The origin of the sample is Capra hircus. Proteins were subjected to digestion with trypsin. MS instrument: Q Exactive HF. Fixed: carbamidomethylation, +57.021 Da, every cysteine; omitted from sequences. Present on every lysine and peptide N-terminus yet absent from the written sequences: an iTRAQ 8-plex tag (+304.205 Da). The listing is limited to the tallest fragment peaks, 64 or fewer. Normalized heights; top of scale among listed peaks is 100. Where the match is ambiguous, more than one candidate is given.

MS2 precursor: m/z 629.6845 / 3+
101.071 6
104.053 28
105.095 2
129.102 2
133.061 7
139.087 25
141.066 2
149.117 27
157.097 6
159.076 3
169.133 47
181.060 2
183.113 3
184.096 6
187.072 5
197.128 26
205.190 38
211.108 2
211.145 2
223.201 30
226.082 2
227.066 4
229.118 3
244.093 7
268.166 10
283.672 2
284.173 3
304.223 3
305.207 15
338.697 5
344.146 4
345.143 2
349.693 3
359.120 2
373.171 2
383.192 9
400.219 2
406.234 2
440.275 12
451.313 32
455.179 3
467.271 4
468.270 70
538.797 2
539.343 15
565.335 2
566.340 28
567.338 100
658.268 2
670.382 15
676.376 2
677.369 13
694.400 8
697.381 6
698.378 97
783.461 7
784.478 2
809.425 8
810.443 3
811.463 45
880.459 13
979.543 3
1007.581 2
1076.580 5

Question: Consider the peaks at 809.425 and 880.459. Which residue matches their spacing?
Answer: The gap amounts to 71.034; the matching residue is alanine (A) at residue mass 71.037.

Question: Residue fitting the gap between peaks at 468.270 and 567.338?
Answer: The spacing of 99.068 matches valine (V), whose residue mass is 99.068.

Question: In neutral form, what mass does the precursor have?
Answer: First m/z − 1.00728, then × 3: 1886.032 Da.

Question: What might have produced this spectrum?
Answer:
1. YVMLPVADQDK (0.99)

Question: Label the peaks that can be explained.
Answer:
ion	m/z
b2	567.338
b3	698.378
b1	468.270
int(PV-CO)	169.133
b4	811.463
y1	451.313
imm. M	104.053
y2	566.340
int(PV)	197.128
a3	670.382
a2	539.343
y5	880.459
y3-NH3	677.369
a1	440.275
int(PVA)	268.166
int(PVAD)	383.192
y4	809.425
y3	694.400
a4	783.461
int(DQ)	244.093
imm. Q	101.071
y7	1076.580
int(AD)	187.072
y3-H2O++	338.697
int(AD-CO)	159.076
y2++	283.672
y7++	538.797
b6	1007.581